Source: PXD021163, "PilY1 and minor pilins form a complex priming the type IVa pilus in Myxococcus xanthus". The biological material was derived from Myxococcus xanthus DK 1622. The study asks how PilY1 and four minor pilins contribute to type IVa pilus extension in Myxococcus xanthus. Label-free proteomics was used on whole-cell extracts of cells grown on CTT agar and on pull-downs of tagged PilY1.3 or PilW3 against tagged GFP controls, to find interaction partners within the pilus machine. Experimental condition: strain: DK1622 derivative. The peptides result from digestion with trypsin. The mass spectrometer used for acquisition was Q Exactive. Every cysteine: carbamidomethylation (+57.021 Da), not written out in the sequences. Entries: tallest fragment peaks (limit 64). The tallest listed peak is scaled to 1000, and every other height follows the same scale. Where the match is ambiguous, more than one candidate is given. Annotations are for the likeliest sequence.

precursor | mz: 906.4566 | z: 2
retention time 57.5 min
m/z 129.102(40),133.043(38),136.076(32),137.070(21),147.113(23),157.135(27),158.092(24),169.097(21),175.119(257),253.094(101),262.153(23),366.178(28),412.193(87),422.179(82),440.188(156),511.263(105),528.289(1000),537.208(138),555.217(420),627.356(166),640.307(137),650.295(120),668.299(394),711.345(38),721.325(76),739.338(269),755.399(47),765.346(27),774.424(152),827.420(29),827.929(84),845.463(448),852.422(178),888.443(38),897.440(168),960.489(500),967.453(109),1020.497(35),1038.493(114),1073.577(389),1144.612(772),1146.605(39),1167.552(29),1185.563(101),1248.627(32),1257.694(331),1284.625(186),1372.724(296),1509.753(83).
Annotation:
* 158.092 = y1-NH3
* 175.119 = y1
* 253.094 = int(HD)
* 366.178 = int(HDI)
* 412.193 = a5
* 422.179 = b5-H2O
* 440.188 = b5
* 511.263 = y4-NH3
* 528.289 = y4
* 537.208 = b6-H2O
* 555.217 = b6
* 627.356 = y5
* 640.307 = a7
* 650.295 = b7-H2O
* 668.299 = b7
* 711.345 = a8
* 721.325 = b8-H2O
* 739.338 = b8
* 755.399 = y13 2+
* 774.424 = y6
* 827.420 = y15 2+
* 845.463 = y7
* 852.422 = b9
* 897.440 = parent-H2O 2+
* 960.489 = y8
* 967.453 = b10
* 1038.493 = b11
* 1073.577 = y9
* 1144.612 = y10
* 1167.552 = b12-H2O
* 1185.563 = b12
* 1257.694 = y11
* 1284.625 = b13
* 1372.724 = y12
* 1509.753 = b15
Sequence: GTGSHDIAIDAFVPQQR, 99%
PTMs: none; Elemental formula: C78H122N24O26; Calculated mass: 1810.8962 Da; Mass error: +1.3 ppm; Explained intensity: 94%; Bonds covered: 13 of 16; From protein: Hydroxylase (MXAN_0950, Q1DDR2); Location: 195-211; Neutral mass: 1810.899 Da